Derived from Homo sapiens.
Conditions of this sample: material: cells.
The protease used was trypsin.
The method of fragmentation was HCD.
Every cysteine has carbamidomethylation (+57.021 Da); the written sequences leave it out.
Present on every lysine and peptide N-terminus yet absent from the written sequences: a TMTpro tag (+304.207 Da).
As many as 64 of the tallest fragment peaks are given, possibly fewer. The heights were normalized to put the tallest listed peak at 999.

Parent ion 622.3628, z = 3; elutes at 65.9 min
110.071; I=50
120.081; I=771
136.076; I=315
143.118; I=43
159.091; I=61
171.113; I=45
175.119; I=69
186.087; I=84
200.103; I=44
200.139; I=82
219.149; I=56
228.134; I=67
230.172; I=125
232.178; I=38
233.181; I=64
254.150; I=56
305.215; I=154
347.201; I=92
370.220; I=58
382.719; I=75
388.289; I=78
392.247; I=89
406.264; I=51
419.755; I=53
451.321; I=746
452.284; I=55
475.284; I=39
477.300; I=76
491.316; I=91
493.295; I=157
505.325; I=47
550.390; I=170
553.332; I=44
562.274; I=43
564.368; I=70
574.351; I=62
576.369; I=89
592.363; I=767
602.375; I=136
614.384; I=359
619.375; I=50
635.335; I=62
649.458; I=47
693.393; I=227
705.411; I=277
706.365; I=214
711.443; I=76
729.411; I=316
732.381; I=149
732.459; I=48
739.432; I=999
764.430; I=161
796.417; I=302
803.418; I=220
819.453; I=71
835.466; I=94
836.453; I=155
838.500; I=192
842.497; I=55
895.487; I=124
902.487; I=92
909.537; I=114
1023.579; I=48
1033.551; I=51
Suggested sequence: STVFVANLDYK (prob. 99%)
PTMs: only the fixed ones
Monoisotopic mass: 1864.0591 Da
Error: +4.0 ppm
Intensity explained: 57%
Bonds covered: 10 of 10
From protein: Heterogeneous nuclear ribonucleoprotein M (HNRNPM, P52272)
Observed mass: 1864.067 Da
Order taken from the database: none
Interpreted peaks:
b4	739.432
immonium F	120.081
b3	592.363
y1	451.321
y2	614.384
y3	729.411
immonium Y	136.076
b5	838.500
b2	493.295
intact tag	305.215
b6	909.537
b1	392.247
int. AN	186.087
int. NL-CO	200.139
a3	564.368
int. NL	228.134
b3-H2O	574.351
y4	842.497
b7	1023.579
int. VA	171.113
int. VA-CO	143.118
b2-H2O	475.284